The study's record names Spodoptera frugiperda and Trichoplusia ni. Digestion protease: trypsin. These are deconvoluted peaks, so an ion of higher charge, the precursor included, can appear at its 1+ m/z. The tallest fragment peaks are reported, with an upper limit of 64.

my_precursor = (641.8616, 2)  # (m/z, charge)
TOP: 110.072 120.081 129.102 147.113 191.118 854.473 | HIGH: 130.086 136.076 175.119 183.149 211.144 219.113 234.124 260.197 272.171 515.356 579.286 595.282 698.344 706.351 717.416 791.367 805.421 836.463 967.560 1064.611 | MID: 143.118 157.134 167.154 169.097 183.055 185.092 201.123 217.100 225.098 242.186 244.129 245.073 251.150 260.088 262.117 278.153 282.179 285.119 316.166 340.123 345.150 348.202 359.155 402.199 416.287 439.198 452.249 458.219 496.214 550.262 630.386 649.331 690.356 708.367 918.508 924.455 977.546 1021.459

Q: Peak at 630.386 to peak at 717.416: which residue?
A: Peak-to-peak difference 87.030; matches serine (S), residue mass 87.032.

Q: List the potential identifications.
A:
1) AFPLHSDVGVLK [near certain]

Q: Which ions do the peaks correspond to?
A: y8 (854.473); F immonium (120.081); H immonium (110.072); y1 (147.113); y1-H2O (129.102); a2 (191.118); y1-NH3 (130.086); internal-PL-CO (183.149); y10 (1064.611); y2 (260.197); y7 (717.416); y8-H2O (836.463); y5 (515.356); b2 (219.113); y9 (967.560); internal-PL (211.144); internal-PLHSD (550.262); internal-PLH (348.202); internal-LH (251.150); b3 (316.166); b9 (924.455); y4 (416.287); internal-SDVG (359.155); internal-HSD (340.123); internal-HS (225.098); y2-H2O (242.186); internal-PLHSDV (649.331); y6 (630.386)

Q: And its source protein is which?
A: Coatomer subunit delta (LOC118276647, A0A9R0DYC7, Spodoptera frugiperda), residues 348 to 359 (not unique: other genes encoding it, 2).

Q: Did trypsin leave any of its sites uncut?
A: No.

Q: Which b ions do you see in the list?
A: b2, b3 and b9.